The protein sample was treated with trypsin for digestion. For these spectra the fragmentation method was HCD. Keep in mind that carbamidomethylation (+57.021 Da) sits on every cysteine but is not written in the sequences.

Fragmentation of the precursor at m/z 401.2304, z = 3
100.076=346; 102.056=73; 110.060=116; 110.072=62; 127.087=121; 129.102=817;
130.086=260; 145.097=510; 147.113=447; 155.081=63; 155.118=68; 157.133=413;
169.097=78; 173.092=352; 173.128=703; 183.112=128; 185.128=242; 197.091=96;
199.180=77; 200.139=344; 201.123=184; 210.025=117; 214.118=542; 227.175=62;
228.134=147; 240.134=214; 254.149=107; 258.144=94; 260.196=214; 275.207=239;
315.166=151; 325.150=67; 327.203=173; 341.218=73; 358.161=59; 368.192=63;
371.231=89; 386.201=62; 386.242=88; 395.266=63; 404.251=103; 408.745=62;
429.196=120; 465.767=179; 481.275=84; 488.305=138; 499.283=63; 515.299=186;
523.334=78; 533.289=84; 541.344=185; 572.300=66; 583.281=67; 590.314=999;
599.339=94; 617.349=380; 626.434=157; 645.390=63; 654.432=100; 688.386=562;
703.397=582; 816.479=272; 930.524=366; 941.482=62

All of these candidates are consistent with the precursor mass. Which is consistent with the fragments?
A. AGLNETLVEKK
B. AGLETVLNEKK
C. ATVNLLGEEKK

Option C, ATVNLLGEEKK. The b and y ions that match come to 3 for A, 3 for B and 14 for C.

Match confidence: secure, 99%
Peak labels:
m/z 147.113: y1
m/z 275.207: y2
m/z 404.251: y3
m/z 533.289: y4
m/z 590.314: y5
m/z 703.397: y6
m/z 816.479: y7
m/z 408.745: y7 2+
m/z 930.524: y8
m/z 465.767: y8 2+
m/z 515.299: y9 2+
m/z 173.092: b2
m/z 386.201: b4
m/z 499.283: b5
m/z 129.102: y1-H2O
m/z 130.086: y1-NH3
m/z 386.242: y3-H2O
m/z 258.144: y4-H2O 2+
m/z 572.300: y5-H2O
m/z 155.081: b2-H2O
m/z 254.149: b3-H2O
m/z 368.192: b4-H2O
m/z 481.275: b5-H2O
m/z 145.097: a2
m/z 173.128: TV-CO internal
m/z 183.112: TV-H2O internal
m/z 199.180: LL-CO internal
m/z 200.139: NL-CO internal
m/z 201.123: TV internal
m/z 214.118: VN internal
m/z 227.175: LL internal
m/z 228.134: NL internal
m/z 315.166: TVN internal
m/z 327.203: VNL internal
m/z 341.218: NLL internal
m/z 429.196: LGEE internal
m/z 102.056: imm. E